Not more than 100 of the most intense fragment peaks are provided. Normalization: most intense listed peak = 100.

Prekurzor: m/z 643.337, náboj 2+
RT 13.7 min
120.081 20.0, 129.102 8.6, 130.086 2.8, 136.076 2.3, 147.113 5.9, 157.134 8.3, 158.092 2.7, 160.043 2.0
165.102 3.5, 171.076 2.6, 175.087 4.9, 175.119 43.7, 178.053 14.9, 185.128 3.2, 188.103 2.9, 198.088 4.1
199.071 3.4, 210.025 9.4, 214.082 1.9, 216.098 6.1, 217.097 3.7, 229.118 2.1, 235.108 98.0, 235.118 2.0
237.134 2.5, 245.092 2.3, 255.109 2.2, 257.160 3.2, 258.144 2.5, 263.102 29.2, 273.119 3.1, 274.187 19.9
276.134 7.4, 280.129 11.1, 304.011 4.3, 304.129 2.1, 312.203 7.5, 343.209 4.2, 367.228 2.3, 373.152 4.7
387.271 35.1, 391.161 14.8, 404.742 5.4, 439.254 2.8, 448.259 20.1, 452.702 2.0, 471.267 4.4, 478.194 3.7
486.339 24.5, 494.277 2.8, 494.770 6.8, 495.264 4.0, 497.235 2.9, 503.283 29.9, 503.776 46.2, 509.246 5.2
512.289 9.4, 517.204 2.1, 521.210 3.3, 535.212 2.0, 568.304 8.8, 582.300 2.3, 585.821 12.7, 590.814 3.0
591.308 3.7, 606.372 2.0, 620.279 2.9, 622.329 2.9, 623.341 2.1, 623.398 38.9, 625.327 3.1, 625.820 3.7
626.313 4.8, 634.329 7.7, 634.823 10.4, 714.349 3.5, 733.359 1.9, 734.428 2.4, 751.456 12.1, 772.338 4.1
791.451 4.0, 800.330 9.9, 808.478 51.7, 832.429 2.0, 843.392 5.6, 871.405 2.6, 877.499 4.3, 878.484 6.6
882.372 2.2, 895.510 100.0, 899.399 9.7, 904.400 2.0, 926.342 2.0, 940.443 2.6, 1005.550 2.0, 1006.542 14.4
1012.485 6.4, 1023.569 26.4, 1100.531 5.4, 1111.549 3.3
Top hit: DFQSGQHVIVR
Confidence: 99%
PTMs: none
Molecular formula: C56H88N18O17
Theoretical neutral mass: 1284.6575 Da
Share of listed intensity explained: 80%
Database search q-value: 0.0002
Protein: Vesicle-fusing ATPase (NSF, P46459)
Location: 28-38
Species: Homo sapiens
Observed mass: 1284.659 Da
Order taken from the database: none
Peak identities: F immonium 120.081 | y1-NH3 158.092 | y1 175.119 | internal-QS-CO 188.103 | internal-QS-H2O 198.088 | internal-QS 216.098 | a2 235.108 | internal-HV 237.134 | b2-H2O 245.092 | internal-QSG-H2O 255.109 | y2-NH3 257.160 | b2 263.102 | internal-QSG 273.119 | y2 274.187 | internal-FQ 276.134 | y5++ 312.203 | b3-H2O 373.152 | y3 387.271 | b3 391.161 | y7++ 404.742 | y8-H2O++ 439.254 | y8++ 448.259 | b4 478.194 | y4 486.339 | y9-H2O++ 503.283 | y9-NH3++ 503.776 | y9++ 512.289 | b5-H2O 517.204 | b5 535.212 | y10++ 585.821 | y5-NH3 606.372 | y5 623.398 | prec-H2O++ 634.329 | prec-NH3++ 634.823 | y6-NH3 734.428 | y6 751.456 | a7 772.338 | y7-NH3 791.451 | b7 800.330 | y7 808.478 | a8 871.405 | y8-H2O 877.499 | y8-NH3 878.484 | b8-NH3 882.372 | y8 895.510 | b8 899.399 | y9-H2O 1005.550 | y9-NH3 1006.542 | b9 1012.485 | y9 1023.569 | b10 1111.549

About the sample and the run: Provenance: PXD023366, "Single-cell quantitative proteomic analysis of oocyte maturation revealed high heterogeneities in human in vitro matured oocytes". The sample originates from Homo sapiens. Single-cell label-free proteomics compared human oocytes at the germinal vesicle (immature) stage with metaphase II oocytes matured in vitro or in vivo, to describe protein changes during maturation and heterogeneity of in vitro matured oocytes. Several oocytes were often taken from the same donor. Sample conditions: material: oocyte (single cell); time: germinal vesicle stage; treatment: none (immature). Protein cleavage by trypsin. Instrument and fragmentation method: Q Exactive HF, HCD.